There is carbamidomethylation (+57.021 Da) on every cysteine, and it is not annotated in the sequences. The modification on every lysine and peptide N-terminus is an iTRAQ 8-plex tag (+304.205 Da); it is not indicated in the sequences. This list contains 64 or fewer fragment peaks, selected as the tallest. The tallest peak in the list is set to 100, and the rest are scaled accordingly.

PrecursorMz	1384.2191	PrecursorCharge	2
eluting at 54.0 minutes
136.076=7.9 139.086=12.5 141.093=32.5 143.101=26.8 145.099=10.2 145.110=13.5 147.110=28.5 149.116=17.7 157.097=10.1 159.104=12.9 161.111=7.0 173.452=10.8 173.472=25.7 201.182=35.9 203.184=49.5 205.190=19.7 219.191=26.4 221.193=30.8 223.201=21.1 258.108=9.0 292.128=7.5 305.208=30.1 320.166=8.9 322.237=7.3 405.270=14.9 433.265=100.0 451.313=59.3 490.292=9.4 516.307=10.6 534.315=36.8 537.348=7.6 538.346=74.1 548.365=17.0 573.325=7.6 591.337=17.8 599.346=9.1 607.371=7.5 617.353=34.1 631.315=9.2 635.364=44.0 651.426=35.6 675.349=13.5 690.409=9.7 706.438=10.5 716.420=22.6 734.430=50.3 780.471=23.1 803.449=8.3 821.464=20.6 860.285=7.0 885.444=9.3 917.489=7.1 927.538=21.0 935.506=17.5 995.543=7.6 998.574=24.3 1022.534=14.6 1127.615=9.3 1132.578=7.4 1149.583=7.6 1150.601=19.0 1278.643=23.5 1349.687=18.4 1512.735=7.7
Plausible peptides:
1. QTTVSNSQQAYQEAFEISK: 99%
Modified residues: only the fixed ones
Chemical formula: C106[13C]14H191N31[15N]2O41
Calculated monoisotopic mass: 2766.4286 Da
Mass error: -1.8 ppm
Bonds covered: 18 of 18
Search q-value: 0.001
Protein: Tyrosine 3-monooxygenase/tryptophan 5-monooxygenase activation protein, beta (YWHAB, A0A0B8RVD2)
Location: 141-159
Protein's organism: Sus scrofa
Observed mass: 2766.424 Da
Peak annotations: 136.076 (Imm-Y), 258.108 (internal QE), 292.128 (internal YQ), 305.208 (tag ion), 405.270 (a1), 433.265 (b1), 451.313 (y1), 516.307 (b2-18), 534.315 (b2), 538.346 (y2), 607.371 (a3), 617.353 (b3-18), 635.364 (b3), 651.426 (y3), 706.438 (a4), 716.420 (b4-18), 734.430 (b4), 780.471 (y4), 803.449 (b5-18), 821.464 (b5), 917.489 (b6-18), 927.538 (y5), 935.506 (b6), 998.574 (y6), 1022.534 (b7), 1127.615 (y7), 1132.578 (b8-18), 1150.601 (b8), 1278.643 (b9), 1349.687 (b10), 1512.735 (b11)

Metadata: The sample material stems from Sus scrofa domesticus. Digestion protease: trypsin. Run on Orbitrap Fusion, fragmented with HCD.